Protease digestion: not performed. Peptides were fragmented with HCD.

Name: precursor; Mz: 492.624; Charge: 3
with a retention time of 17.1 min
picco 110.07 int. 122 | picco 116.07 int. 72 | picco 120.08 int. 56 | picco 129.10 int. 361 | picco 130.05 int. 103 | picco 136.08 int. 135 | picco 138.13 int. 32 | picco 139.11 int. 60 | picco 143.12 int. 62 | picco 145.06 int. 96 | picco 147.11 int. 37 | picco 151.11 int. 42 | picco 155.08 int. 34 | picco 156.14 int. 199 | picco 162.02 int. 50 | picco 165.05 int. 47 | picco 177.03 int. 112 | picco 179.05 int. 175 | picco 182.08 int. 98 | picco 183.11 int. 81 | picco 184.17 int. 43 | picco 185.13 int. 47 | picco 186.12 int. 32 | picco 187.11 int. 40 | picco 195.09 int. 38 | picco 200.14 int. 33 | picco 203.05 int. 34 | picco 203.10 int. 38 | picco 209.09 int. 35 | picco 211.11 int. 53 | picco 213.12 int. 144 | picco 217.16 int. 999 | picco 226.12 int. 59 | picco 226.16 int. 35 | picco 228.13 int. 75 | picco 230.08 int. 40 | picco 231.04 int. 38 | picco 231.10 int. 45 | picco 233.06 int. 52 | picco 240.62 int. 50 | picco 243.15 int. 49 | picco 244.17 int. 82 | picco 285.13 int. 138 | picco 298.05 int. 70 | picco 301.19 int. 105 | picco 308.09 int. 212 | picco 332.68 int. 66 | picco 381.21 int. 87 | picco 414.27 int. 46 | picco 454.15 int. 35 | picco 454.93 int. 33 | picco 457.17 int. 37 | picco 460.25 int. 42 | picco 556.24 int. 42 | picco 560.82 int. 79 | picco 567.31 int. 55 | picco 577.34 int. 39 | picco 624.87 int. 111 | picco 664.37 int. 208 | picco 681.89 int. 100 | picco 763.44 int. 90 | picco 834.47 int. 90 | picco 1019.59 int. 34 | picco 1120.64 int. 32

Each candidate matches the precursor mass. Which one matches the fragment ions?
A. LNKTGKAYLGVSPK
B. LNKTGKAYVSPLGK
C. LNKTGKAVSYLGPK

C. b and y ions matched: 10 for A, 10 for B and 15 for C.

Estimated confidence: firm
Ions assigned: 129.10 -> y1-H2O, 136.08 -> immonium Y, 147.11 -> y1, 200.14 -> a2, 211.11 -> b2-NH3, 226.16 -> y2-H2O, 228.13 -> b2, 244.17 -> y2, 301.19 -> y3, 332.68 -> y6²⁺, 414.27 -> y4, 454.93 -> y13³⁺, 560.82 -> y11²⁺, 577.34 -> y5, 624.87 -> y12²⁺, 664.37 -> y6, 681.89 -> y13²⁺, 763.44 -> y7, 834.47 -> y8, 1019.59 -> y10, 1120.64 -> y11